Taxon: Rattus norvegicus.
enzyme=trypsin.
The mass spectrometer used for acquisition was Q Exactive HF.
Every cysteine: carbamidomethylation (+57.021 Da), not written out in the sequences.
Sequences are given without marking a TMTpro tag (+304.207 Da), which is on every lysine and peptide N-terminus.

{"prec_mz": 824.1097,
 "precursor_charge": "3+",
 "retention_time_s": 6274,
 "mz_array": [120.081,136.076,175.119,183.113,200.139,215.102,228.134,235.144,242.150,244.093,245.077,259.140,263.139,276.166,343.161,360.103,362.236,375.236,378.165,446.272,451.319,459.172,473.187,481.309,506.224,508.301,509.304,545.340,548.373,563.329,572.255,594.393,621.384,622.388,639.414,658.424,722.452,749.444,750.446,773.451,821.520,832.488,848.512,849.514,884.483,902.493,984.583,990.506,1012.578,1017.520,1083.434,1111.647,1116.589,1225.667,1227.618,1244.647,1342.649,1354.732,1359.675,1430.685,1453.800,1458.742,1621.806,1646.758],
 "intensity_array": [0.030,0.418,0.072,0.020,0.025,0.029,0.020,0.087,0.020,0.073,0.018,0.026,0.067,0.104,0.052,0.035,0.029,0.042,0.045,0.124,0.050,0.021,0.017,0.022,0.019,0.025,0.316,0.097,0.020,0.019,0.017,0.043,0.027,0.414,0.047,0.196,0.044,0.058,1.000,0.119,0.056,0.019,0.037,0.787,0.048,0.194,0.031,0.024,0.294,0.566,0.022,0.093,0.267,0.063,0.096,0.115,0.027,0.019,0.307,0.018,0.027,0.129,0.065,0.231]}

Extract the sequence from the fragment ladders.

The precursor has m/z 824.1097 and charge 3+, which gives a neutral mass of 2469.307 Da.

y series, reading in from the C-terminus, initial value water plus a proton (19.018):
y1 175.119: +156.101 = R
y2 276.166: +101.047 = T
y3 375.236: +99.070 = V
y4 446.272: +71.036 = A
y5 545.340: +99.068 = V
y6 658.424: +113.084 = L/I
y7 773.451: +115.027 = D
y8 902.493: +129.042 = E
y9 1017.520: +115.027 = D
y10 1116.589: +99.069 = V
y11 1244.647: +128.058 = Q
y12 1359.675: +115.028 = D
y13 1458.742: +99.067 = V
y14 1621.806: +163.064 = Y
From: last y ion; to: whole peptide (MH+); difference: 848.51 = a gap, not read here

Stepping through the b ions from the N-terminus, beginning from a proton (1.007):
b1 362.236: +361.229 = G with the terminal +304.21
b2 509.304: +147.068 = F
b3 622.388: +113.084 = L/I
b4 750.446: +128.058 = Q
b5 849.514: +99.068 = V
b6 1012.578: +163.064 = Y
b7 1111.647: +99.069 = V
b9 1354.732: +243.085 = a gap that could be D + Q, or E + N, or G + W
b10 1453.800: +99.068 = V

Result: GFIQVYVDQVDEDIVAVTR, 2469.308 Da (calculated). The mass differences alone cannot distinguish L from I.

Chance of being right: 0.99
Assigned peaks:
b4: 750.45
b5: 849.51
y9: 1017.52
Imm-Y: 136.08
b3: 622.39
b2: 509.30
y12: 1359.68
b6: 1012.58
y10: 1116.59
y6: 658.42
y8: 902.49
y13: 1458.74
y4: 446.27
y7: 773.45
y11: 1244.65
y2: 276.17
y5: 545.34
y11-17: 1227.62
b7: 1111.65
VY-28 internal: 235.14
DQ internal: 244.09
y1: 175.12
VY internal: 263.14
y14: 1621.81
a5: 821.52
VDQ internal: 343.16
y8-18: 884.48
YVD internal: 378.17
a4: 722.45
a3: 594.39
y3: 375.24
DED internal: 360.10
a6: 984.58
Imm-F: 120.08
b1: 362.24
VD internal: 215.10
b10: 1453.80
y12-17: 1342.65
y2-17: 259.14
QV-28 internal: 200.14
a2: 481.31
VDED internal: 459.17
QV internal: 228.13
IQ internal: 242.15
b5-17: 832.49
YVDQ internal: 506.22
b9: 1354.73
DE internal: 245.08
DEDI internal: 473.19